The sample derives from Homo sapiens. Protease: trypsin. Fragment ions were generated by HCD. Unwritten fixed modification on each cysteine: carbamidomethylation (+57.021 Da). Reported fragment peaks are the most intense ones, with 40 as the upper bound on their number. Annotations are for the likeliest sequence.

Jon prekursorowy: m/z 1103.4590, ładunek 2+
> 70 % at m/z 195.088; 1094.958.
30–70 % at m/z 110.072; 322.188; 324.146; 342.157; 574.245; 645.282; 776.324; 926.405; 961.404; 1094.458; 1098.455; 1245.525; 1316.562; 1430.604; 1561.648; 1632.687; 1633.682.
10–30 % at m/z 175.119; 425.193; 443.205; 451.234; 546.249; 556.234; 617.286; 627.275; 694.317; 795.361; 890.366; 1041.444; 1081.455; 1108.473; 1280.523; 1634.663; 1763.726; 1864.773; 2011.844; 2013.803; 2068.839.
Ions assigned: {"175.119": "y1", "322.188": "y2", "451.234": "y3", "694.317": "y5", "795.361": "y6", "926.405": "y7", "1098.455": "y9", "1245.525": "y10", "1316.562": "y11", "1430.604": "y12", "1561.648": "y13", "1632.687": "y14", "1763.726": "y15", "1864.773": "y16", "2011.844": "y17", "195.088": "b2", "342.157": "b3", "443.205": "b4", "574.245": "b5", "645.282": "b6", "776.324": "b7", "890.366": "b8", "961.404": "b9", "1108.473": "b10", "1280.523": "b12", "324.146": "b3-H2O", "425.193": "b4-H2O", "556.234": "b5-H2O", "627.275": "b6-H2O", "2013.803": "b18-H2O", "546.249": "a5", "617.286": "a6", "1094.458": "p-H2O²⁺", "1094.958": "p-NH3²⁺", "110.072": "imm. H", "1633.682": "y14 13C"}
Sequence: HGFTMAMNAFGDMTNEEFR
Certainty: 99%
Not ruled out: none in contention
Share of listed intensity explained: 96% | Bond coverage: 15 of 18 | Protein's organism: Homo sapiens | Observed mass: 2204.903 Da